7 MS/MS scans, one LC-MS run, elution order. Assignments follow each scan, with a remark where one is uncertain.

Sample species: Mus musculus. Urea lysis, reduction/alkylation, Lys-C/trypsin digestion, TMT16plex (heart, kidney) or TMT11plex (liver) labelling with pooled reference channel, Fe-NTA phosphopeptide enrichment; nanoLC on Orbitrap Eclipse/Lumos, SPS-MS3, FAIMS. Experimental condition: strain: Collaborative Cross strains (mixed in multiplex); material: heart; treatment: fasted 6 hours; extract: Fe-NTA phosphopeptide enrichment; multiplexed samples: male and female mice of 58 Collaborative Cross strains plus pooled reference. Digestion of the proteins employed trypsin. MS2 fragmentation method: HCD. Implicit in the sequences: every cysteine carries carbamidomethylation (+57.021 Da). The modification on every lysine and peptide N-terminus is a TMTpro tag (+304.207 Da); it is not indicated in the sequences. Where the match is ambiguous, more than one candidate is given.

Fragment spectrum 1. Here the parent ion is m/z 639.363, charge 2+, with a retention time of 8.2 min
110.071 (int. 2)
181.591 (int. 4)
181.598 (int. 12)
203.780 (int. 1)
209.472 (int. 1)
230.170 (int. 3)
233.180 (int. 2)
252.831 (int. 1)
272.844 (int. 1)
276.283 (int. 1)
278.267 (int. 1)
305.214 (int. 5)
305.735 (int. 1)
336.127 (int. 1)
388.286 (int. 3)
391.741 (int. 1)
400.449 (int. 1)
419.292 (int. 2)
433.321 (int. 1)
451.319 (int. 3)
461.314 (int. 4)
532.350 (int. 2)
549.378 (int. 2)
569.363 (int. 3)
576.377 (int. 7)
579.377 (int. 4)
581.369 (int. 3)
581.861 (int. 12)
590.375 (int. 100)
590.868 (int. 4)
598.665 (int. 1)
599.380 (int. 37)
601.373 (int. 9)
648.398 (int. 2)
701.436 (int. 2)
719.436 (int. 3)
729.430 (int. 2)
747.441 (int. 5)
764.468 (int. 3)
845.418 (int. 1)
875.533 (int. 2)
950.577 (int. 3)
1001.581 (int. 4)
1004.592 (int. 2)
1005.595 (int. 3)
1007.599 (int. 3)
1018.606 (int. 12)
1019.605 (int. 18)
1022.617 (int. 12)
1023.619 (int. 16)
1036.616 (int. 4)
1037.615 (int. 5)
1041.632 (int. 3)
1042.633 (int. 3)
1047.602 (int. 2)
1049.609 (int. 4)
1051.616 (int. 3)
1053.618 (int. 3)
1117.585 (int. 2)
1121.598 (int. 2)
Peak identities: no ion series assigned
Top candidate: unknown

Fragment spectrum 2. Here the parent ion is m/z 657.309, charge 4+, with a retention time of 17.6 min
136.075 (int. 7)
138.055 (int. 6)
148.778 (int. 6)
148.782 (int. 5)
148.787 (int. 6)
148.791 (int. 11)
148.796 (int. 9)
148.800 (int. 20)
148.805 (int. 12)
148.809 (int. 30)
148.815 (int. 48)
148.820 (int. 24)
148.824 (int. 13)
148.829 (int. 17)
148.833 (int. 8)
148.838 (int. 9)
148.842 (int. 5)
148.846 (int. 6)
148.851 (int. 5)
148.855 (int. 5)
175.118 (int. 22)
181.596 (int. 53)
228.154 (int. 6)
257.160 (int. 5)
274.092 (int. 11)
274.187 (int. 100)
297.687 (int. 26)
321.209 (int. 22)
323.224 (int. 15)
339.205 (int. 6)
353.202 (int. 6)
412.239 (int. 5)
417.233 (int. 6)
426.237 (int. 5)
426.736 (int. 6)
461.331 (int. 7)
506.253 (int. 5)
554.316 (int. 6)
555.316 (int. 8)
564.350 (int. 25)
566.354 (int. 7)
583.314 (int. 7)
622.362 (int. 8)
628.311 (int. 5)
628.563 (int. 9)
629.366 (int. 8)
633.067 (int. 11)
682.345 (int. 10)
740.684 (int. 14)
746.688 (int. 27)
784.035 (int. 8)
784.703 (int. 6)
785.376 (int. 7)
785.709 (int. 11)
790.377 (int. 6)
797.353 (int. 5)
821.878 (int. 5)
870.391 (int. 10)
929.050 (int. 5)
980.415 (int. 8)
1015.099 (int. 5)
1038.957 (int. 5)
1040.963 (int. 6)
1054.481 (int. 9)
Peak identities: no ion series assigned
Top candidate: unknown

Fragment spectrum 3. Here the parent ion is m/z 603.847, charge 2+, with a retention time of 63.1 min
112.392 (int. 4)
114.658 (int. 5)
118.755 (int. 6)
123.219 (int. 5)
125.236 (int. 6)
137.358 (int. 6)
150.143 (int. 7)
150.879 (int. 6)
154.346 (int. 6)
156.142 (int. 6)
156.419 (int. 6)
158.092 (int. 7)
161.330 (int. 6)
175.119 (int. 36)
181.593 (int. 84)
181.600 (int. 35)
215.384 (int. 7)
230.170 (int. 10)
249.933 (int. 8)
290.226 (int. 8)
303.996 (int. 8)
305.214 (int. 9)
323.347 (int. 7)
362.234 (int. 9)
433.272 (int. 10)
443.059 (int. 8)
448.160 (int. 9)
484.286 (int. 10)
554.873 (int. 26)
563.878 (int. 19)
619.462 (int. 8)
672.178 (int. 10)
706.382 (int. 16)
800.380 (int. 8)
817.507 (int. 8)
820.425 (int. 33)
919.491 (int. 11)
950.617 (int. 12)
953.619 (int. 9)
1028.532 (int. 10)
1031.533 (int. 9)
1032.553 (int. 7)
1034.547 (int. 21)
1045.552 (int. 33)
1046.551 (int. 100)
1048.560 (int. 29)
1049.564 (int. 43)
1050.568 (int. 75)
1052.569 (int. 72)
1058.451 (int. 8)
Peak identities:
175.119 → y1
362.234 → b1
433.272 → b2
706.382 → b4
820.425 → b5
919.491 → b6
158.092 → y1-NH3
484.286 → y4-NH3
305.214 → whole tag
Top candidate: GAWSNVLR - 0.90
Mods: only the fixed ones; Theoretical neutral mass: 1205.6841 Da

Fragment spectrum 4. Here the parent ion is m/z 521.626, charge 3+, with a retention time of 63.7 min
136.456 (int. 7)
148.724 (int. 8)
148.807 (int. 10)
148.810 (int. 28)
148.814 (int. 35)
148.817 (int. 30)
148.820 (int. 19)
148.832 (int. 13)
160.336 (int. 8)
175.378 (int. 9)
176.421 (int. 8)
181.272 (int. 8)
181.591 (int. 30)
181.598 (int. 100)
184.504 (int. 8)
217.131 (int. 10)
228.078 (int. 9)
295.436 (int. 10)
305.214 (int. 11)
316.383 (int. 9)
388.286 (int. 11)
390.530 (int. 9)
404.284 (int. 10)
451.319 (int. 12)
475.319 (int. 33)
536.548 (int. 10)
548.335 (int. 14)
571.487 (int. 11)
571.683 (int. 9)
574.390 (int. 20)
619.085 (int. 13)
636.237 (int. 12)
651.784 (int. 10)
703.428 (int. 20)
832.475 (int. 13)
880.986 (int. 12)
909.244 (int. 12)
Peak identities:
451.319 → y1
404.284 → b1
475.319 → b2
574.390 → b3
703.428 → b4
832.475 → b5
305.214 → whole tag
Top candidate: VAVEELS[Phospho]K - 0.85
Mods: phosphorylation on S7; Theoretical neutral mass: 1561.8614 Da

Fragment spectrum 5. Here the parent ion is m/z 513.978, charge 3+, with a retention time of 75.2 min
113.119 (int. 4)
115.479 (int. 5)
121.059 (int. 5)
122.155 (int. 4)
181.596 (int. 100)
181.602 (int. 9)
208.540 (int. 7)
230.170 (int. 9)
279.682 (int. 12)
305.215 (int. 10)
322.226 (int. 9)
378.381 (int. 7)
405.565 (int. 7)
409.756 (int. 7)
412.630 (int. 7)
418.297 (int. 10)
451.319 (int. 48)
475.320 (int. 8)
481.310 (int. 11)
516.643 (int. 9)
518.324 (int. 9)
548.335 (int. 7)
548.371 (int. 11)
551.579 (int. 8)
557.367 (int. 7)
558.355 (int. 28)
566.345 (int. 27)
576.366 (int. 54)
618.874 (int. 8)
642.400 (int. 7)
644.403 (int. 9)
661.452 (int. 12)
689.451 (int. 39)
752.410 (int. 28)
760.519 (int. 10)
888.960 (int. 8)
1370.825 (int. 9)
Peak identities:
451.319 → y1
566.345 → y2
752.410 → y4
418.297 → b1
475.320 → b2
576.366 → b3
689.451 → b4
548.335 → y2-H2O
558.355 → b3-H2O
548.371 → a3
661.452 → a4
305.215 → whole tag
Top candidate: IGTLVGEDK - 0.99
Mods: only the fixed ones; Theoretical neutral mass: 1538.9165 Da

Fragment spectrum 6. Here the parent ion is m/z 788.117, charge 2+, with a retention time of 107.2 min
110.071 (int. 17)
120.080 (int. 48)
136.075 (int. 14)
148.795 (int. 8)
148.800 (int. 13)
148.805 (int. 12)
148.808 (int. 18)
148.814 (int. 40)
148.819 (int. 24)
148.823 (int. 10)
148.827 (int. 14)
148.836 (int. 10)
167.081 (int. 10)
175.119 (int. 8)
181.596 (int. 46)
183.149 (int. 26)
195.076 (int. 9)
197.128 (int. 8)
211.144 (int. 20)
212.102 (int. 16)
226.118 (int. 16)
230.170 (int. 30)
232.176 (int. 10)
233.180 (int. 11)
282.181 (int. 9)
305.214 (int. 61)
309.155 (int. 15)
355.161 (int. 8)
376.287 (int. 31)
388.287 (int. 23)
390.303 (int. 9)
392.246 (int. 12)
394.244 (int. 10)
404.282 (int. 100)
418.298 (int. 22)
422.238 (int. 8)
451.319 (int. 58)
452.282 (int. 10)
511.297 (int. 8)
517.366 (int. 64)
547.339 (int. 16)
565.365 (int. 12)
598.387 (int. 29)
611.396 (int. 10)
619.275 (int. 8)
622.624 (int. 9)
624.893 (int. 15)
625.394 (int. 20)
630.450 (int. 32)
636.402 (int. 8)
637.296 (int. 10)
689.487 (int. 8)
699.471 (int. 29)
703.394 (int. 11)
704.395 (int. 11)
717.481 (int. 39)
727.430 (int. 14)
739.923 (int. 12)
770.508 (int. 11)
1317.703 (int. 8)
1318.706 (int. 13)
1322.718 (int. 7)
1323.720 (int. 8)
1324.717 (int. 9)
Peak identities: no ion series assigned
Top candidate: not identified

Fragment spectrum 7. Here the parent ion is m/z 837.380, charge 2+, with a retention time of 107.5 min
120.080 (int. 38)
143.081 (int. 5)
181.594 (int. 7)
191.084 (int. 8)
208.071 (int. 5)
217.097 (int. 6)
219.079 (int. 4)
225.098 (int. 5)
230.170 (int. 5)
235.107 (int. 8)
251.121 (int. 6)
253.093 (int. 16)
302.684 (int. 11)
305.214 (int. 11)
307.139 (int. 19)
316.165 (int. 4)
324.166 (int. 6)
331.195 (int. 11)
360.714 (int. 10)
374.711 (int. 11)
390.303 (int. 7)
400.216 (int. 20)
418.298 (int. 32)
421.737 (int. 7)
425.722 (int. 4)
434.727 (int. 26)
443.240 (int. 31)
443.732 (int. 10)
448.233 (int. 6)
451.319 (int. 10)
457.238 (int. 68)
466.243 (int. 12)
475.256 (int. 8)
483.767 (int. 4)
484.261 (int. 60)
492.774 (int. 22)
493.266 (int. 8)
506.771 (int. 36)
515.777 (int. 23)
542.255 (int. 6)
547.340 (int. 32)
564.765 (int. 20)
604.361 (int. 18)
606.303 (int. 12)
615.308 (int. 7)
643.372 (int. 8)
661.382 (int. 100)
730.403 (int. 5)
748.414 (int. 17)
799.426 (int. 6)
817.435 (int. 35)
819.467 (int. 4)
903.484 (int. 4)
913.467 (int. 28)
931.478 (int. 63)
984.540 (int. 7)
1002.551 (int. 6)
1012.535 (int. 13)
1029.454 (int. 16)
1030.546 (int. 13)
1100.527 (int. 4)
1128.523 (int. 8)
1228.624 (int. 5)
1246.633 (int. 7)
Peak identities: no ion series assigned
Top candidate: unidentified